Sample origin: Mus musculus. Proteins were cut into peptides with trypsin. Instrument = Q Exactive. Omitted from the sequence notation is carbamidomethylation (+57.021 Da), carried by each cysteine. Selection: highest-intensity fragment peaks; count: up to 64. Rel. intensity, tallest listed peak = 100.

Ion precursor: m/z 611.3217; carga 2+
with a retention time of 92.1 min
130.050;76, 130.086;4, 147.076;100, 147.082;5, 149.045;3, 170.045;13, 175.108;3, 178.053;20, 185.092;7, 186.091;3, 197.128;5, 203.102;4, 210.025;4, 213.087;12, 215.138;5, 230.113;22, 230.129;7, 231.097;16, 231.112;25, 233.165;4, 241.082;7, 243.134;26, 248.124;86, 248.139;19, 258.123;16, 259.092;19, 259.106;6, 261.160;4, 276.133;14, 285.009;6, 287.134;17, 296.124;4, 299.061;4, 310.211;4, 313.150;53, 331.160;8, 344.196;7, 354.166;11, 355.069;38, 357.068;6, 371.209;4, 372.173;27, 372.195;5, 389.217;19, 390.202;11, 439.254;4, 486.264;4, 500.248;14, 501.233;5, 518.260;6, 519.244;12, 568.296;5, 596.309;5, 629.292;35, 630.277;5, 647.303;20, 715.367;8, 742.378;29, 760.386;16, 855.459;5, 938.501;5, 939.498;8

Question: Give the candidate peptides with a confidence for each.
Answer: QFLEELLTTQ - very strong, 99%

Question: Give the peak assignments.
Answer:
mz,ion
147.076,y1+
248.124,y2+
276.133,b2+
389.217,b3+
518.260,b4+
647.303,b5+
760.386,b6+
130.050,y1-NH3+
230.113,y2-H2O+
231.097,y2-NH3+
331.160,y3-H2O+
258.123,b2-H2O+
259.106,b2-NH3+
371.209,b3-H2O+
372.195,b3-NH3+
500.248,b4-H2O+
501.233,b4-NH3+
629.292,b5-H2O+
630.277,b5-NH3+
742.378,b6-H2O+
855.459,b7-H2O+
248.139,a2+
175.108,int. TT-CO
185.092,int. TT-H2O
197.128,int. LT-H2O
203.102,int. TT
215.138,int. LT
233.165,int. FL-CO
241.082,int. EE-H2O
243.134,int. LE
259.092,int. EE
261.160,int. FL
354.166,int. LEE-H2O
372.173,int. LEE
390.202,int. FLE
519.244,int. FLEE

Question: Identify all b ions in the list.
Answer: b2, b3, b4, b5 and b6.

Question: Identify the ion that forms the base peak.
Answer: At m/z 147.076 the ion is y1+, which denotes the last residue (Q), charge 1+.

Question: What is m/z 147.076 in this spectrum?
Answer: It is y1+ at m/z 147.076: the last residue (Q), charge 1+.

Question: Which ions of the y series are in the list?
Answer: y1 and y2.